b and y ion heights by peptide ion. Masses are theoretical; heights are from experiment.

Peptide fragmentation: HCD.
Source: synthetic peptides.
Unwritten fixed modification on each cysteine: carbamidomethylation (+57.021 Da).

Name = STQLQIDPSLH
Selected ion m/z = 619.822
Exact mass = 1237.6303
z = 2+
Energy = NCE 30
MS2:
1050.558, 30 y9+
922.499, 320 y8+
809.415, 250 y7+
681.357, 320 y6+
671.372, 30 b6+
576.306, 10 y10++
568.273, 340 y5+
558.288, 60 b5+
525.783, 30 y9++
453.246, 999 y4+
430.230, 200 b4+
405.211, 20 y7++
356.193, 60 y3+
317.146, 350 b3+
269.161, 80 y2+
189.087, 100 b2+
156.077, 310 y1+

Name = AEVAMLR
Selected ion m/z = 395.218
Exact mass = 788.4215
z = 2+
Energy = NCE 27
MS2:
718.392, 60 y6+
589.349, 999 y5+
490.281, 679 y4+
419.243, 190 y3+
300.155, 50 b3+
295.178, 30 y5++
288.203, 70 y2+
245.644, 20 y4++
201.087, 490 b2+
175.119, 70 y1+

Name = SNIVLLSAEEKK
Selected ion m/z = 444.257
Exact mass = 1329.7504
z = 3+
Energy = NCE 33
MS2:
1016.599, 70 y9+
917.530, 300 y8+
804.446, 500 y7+
691.362, 999 y6+
604.330, 220 y5+
565.345, 20 y10++
533.293, 130 y4+
527.319, 40 b5+
508.803, 70 y9++
459.269, 160 y8++
414.235, 90 b4+
404.250, 130 y3+
402.727, 120 y7++
346.185, 80 y6++
315.166, 210 b3+
302.669, 30 y5++
275.208, 320 y2+
202.082, 959 b2+
147.113, 160 y1+

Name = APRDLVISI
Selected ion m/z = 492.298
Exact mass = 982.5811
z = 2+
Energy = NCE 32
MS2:
852.494, 150 b8+
765.462, 579 b7+
652.378, 999 b6+
553.309, 170 b5+
440.225, 40 b4+
426.751, 10 b8++
332.218, 20 y3+
326.692, 20 b6++
325.198, 20 b3+
219.134, 689 y2+
132.102, 270 y1+

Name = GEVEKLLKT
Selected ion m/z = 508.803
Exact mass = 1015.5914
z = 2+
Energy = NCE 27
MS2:
897.540, 80 b8+
830.535, 370 y7+
769.445, 849 b7+
731.466, 440 y6+
656.361, 350 b6+
602.424, 250 y5+
543.277, 90 b5+
480.292, 120 y8++
474.329, 140 y4+
449.274, 270 b8++
415.771, 919 y7++
415.182, 170 b4+
366.237, 30 y6++
361.245, 120 y3+
286.140, 320 b3+
248.160, 500 y2+
187.071, 999 b2+
120.066, 280 y1+

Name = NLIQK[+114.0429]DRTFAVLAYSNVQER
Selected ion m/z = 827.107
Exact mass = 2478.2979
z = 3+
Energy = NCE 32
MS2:
1301.696, 100 b10+
1178.616, 180 y10+
1126.593, 639 y18++
1079.548, 619 y9+
1070.051, 829 y17++
1006.021, 250 y16++
966.464, 999 y8+
895.427, 819 y7+
884.952, 180 y15++
827.439, 599 y14++
826.442, 320 b6+
732.363, 529 y6+
700.886, 70 b11++
651.352, 80 b10++
645.331, 140 y5+
531.289, 70 y4+
432.220, 90 y3+
341.218, 340 b3+
228.134, 749 b2+
175.119, 180 y1+

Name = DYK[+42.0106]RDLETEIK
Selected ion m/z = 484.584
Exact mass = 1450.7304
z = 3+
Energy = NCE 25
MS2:
833.415, 30 b6+
720.331, 100 b5+
668.859, 80 y10++
619.330, 280 y5+
587.327, 999 y9++
502.275, 220 y8++
490.287, 260 y4+
481.733, 80 b7++
449.203, 40 b3+
417.211, 100 b6++
389.239, 40 y3+
360.669, 100 b5++
279.098, 90 b2+
260.197, 140 y2+
147.113, 170 y1+

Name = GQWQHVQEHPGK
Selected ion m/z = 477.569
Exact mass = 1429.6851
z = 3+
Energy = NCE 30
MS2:
993.454, 10 b8+
931.474, 290 y8+
794.416, 180 y7+
695.347, 180 y6+
623.310, 999 y10++
567.289, 80 y5+
565.760, 10 b9++
530.270, 120 y9++
466.241, 639 y8++
438.246, 80 y4+
397.711, 40 y7++
372.167, 30 b3+
348.177, 20 y6++
301.187, 739 y3+
204.134, 80 y2+
186.087, 470 b2+
147.113, 80 y1+